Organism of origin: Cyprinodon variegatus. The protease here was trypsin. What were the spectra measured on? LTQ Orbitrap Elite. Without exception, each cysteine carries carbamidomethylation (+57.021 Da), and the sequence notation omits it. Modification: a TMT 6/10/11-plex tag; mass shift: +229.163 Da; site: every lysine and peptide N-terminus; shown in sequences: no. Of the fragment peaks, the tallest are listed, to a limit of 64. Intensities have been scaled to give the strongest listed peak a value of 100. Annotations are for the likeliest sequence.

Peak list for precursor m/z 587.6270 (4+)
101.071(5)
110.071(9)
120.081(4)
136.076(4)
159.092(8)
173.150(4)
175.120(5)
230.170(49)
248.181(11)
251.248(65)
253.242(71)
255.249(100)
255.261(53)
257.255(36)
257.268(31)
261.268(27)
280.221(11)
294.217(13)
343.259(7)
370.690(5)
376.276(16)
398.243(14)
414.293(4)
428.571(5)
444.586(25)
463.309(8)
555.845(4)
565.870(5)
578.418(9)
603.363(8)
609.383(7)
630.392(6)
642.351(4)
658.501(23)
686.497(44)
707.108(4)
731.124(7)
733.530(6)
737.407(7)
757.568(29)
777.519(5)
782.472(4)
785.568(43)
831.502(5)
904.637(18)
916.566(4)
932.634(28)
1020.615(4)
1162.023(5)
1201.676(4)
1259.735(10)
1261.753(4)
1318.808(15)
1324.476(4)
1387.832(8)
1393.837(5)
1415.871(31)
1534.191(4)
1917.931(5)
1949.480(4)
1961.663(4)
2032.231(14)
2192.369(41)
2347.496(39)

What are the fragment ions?
101.07 Imm-Q
120.08 Imm-F
230.17 tag ion
294.22 b1 2+
376.28 y1
565.87 b6 2+
609.38 y6 2+
630.39 b7 2+
658.50 a2
686.50 b2
733.53 y2
757.57 a3
785.57 b3
831.50 y10 2+
904.64 a4
932.63 b4
1318.81 y7
1387.83 b8
1415.87 y8
2347.50 prec

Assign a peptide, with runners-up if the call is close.
KVVFPTEQNLKK
Certainty: 0.99

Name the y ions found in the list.
y1, y2, y6, y7, y8 and y10.

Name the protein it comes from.
Si:ch211-117n7.7 (A0A3Q2DRQ7), residues 205 to 216.

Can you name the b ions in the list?
b1, b2, b3, b4, b6, b7 and b8.